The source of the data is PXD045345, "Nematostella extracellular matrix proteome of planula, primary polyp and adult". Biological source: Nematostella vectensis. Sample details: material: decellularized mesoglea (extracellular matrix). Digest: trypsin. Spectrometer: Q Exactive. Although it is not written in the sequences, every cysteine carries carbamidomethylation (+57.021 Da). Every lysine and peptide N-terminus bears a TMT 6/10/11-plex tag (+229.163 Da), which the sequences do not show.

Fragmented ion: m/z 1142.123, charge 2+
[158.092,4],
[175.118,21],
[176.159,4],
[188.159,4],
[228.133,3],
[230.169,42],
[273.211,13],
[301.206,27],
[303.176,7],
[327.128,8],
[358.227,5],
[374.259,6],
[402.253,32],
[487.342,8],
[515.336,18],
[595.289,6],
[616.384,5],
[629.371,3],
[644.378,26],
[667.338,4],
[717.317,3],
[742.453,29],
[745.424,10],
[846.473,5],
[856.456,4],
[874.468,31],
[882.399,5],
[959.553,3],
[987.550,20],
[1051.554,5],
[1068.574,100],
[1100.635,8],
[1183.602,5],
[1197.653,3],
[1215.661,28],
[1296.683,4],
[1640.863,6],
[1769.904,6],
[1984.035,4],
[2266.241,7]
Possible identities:
1. ATIETEIIDPNDLNLVGAR (99%)
PTMs: only the fixed ones
Formula: C96[13C]4H168N25[15N]O34
Monoisotopic mass: 2282.2321 Da
Intensity explained: 90%
Backbone bonds with an ion: 13 of 18
Source protein: Uncharacterized protein (NEMVEDRAFT_v1g245886, A7SKK5)
Protein's organism: Nematostella vectensis
Observed mass: 2282.231 Da
Residues whose order the peaks leave open: P10-D12, N14-V16, G17-A18
Matched peaks: 158.092 [y1-NH3], 175.118 [y1], 228.133 [int(LN)], 230.169 [whole tag], 273.211 [a1], 301.206 [b1], 303.176 [y3], 327.128 [int(DPN)], 374.259 [a2], 402.253 [b2], 487.342 [a3], 515.336 [b3], 616.384 [a4], 629.371 [y6], 644.378 [b4], 667.338 [int(PNDLNL)], 742.453 [y7], 745.424 [b5], 846.473 [a6], 856.456 [b6-H2O], 874.468 [b6], 959.553 [a7], 987.550 [b7], 1051.554 [y10-NH3], 1068.574 [y10], 1100.635 [b8], 1183.602 [y11], 1197.653 [b9-H2O], 1215.661 [b9], 1296.683 [y12]